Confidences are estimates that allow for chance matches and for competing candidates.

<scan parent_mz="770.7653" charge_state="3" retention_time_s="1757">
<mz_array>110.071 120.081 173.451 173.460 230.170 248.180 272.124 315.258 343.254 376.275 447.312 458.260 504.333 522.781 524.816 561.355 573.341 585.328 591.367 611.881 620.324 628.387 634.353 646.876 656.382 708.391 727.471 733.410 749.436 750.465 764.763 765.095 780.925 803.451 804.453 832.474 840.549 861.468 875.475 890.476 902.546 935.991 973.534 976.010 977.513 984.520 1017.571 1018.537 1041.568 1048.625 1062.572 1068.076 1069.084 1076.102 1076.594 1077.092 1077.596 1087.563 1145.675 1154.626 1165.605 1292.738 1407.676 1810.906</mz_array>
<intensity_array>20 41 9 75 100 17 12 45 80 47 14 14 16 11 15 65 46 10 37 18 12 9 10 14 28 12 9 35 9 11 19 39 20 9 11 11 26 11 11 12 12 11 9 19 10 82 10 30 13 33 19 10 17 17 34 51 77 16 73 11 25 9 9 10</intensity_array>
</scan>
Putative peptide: no peptide assigned
Observed mass: 2309.274 Da

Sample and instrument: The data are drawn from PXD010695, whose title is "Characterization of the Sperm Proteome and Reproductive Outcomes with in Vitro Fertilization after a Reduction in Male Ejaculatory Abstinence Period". The sample analysed here came from Homo sapiens. Experimental condition: material: sperm from semen; clinical group: normal. The peptides result from digestion with trypsin. Measured on Orbitrap Fusion (HCD).